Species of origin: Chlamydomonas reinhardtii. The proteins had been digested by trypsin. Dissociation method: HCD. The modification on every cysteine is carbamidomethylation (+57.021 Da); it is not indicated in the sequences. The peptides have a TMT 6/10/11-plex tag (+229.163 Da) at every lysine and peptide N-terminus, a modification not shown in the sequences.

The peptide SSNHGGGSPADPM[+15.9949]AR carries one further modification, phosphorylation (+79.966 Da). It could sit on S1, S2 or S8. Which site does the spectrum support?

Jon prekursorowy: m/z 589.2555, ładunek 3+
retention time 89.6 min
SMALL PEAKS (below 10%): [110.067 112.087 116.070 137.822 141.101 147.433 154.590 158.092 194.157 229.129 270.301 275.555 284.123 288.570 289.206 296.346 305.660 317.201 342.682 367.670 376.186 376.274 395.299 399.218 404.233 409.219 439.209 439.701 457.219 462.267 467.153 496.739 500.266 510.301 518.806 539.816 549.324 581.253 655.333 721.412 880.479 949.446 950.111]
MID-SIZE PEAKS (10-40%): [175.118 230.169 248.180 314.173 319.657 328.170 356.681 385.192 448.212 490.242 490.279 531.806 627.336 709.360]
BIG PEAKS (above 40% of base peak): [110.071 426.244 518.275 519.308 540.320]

Position of the modification: S8. Written out: SSNHGGGS[+79.9663]PADPM[+15.9949]AR. There is a fit between b4^2+ at 328.170, b5^2+ at 356.681 and b3 at 518.275 and S8, and none between b4^2+ at 328.170, b5^2+ at 356.681 and b3 at 518.275 and S2. Judged by b4^2+ at 328.170, b5^2+ at 356.681 and b3 at 518.275, the fit is to S8 and not to S1.

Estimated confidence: 99%
Assigned peaks:
| m/z | ion |
|---|---|
| 110.071 | immonium H |
| 112.087 | immonium R-NH3 |
| 158.092 | y1-NH3 |
| 175.118 | y1 |
| 229.129 | y2-NH3 |
| 230.169 | cleaved tag |
| 284.123 | internal PAD |
| 289.206 | a1 |
| 317.201 | b1 |
| 319.657 | b4-NH3^2+ |
| 328.170 | b4^2+ |
| 356.681 | b5^2+ |
| 376.186 | b6-H2O^2+ |
| 385.192 | b6^2+ |
| 404.233 | b2 |
| 426.244 | y4-CH4SO |
| 448.212 | b8-H3PO4^2+ |
| 490.242 | y4 |
| 490.279 | a3 |
| 496.739 | b9-H3PO4^2+ |
| 500.266 | b3-H2O |
| 518.275 | b3 |
| 627.336 | a4 |
| 655.333 | b4 |
| 709.360 | y7-CH4SO |